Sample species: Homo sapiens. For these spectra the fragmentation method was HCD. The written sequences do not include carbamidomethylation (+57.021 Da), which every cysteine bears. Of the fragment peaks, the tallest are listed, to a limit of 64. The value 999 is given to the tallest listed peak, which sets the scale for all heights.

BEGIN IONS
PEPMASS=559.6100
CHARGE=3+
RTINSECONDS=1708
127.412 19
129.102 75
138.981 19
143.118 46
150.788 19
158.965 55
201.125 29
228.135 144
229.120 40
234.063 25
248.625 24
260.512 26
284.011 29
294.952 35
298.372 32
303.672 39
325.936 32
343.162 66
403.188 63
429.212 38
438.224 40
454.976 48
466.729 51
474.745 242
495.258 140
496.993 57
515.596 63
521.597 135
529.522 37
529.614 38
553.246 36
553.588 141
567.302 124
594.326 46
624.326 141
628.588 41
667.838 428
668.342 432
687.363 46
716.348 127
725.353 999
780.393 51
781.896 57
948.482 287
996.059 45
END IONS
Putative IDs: {"GGLDSNGKPADAVYGQK": "90%"}
Calculated monoisotopic mass: 1675.8166 Da
Mass error: -5.0 ppm
Matched intensity: 76%
Backbone bonds with an ion: 9 of 16
Source protein: Ras GTPase-activating protein-binding protein 1 (G3BP1, Q13283)
Organism: Homo sapiens
Observed mass: 1675.808 Da
Residues the ladder does not order: G7-K8, P9-A10, D11-A12, Y14-K17
Identified fragments: 129.102 = y1-H2O; 201.125 = int LD-CO; 228.135 = b3; 229.120 = int LD; 343.162 = b4; 474.745 = y9²⁺; 495.258 = y4; 521.597 = y15³⁺; 567.302 = y11²⁺; 594.326 = y5; 624.326 = y12²⁺; 667.838 = y13²⁺; 668.342 = y13²⁺+i; 716.348 = y14-H2O²⁺; 725.353 = y14²⁺; 780.393 = y7; 781.896 = y15²⁺; 948.482 = y9